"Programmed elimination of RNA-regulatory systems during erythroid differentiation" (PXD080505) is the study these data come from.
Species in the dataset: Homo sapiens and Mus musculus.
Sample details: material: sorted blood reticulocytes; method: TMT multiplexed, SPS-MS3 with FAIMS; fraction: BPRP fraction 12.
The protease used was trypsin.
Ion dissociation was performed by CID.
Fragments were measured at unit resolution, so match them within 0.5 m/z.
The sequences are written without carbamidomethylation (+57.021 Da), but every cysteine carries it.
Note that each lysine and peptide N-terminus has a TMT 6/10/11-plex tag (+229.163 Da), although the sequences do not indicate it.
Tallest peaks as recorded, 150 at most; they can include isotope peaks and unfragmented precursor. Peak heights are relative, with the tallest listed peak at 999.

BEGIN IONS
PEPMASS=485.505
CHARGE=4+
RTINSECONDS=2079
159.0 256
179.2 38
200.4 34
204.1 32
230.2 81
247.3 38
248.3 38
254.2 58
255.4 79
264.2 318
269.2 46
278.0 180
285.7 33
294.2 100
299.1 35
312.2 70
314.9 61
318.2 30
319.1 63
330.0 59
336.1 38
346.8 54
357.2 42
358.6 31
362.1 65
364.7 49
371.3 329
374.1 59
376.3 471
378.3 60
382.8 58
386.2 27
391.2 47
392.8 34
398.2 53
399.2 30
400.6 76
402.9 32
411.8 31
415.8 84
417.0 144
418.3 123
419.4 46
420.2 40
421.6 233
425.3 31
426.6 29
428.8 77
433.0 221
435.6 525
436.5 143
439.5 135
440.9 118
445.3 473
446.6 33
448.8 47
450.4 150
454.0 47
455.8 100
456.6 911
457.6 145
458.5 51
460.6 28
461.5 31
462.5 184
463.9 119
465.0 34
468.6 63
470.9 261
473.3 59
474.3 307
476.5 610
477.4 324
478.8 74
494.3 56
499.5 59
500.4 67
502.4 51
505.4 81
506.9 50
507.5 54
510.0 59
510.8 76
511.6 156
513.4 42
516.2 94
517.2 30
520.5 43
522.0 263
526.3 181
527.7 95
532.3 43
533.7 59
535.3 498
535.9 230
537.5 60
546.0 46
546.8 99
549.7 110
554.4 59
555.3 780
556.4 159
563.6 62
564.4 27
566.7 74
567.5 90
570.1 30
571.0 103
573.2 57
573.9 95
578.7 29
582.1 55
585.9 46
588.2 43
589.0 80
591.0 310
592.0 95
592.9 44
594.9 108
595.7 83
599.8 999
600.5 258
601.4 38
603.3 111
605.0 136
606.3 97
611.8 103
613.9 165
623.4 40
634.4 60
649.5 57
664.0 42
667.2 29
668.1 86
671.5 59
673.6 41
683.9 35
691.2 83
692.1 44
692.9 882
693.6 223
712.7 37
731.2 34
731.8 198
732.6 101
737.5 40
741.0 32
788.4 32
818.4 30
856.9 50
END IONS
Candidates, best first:
1) TSHWEEAIQETK plus a sodium ion in place of a proton (+21.982 Da), site not determined (good)
Neutral mass: 1937.991 Da
Annotation: 599.8 [y8++] | 692.9 [y9++] | 555.3 [b3] | 435.6 [b5++ or y5++] | 535.3 [y7++] | 376.3 [y1] | 371.3 [b4++] | 470.9 [y6++] | 159.0 [immonium W] | 731.8 [b10++] | 556.4 [b3 M+1] | 418.3 [b2] | 419.4 [b2 M+1]